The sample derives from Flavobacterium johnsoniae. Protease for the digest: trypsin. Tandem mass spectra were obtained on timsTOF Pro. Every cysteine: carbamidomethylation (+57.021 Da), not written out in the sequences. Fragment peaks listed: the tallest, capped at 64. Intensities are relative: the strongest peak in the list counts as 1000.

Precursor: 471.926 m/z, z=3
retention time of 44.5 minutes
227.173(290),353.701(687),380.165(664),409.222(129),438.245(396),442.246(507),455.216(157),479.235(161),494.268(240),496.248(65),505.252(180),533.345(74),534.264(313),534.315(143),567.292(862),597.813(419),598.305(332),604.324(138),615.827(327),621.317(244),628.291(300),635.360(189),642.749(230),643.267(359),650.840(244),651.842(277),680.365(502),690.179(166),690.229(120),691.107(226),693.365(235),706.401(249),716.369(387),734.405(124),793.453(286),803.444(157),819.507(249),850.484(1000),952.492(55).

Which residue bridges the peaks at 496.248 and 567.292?
A residue mass of 71.037, that of alanine (A), matches the observed gap of 71.044.

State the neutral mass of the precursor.
Computed: 1412.756 Da. Method: (m/z − 1.00728) × 3.

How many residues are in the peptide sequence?
The peptide has 13 residues.

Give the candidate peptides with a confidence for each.
LAQNHGLIASFSR
Est. probability: 99%
Competing matches: none close

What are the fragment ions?
y8 = 850.484, y5 = 567.292, y6 = 680.365, y7 = 793.453, a7 = 706.401, b6 = 621.317, y12++ = 650.840, y9++ = 494.268, y3 = 409.222, b7 = 734.405, y4 = 496.248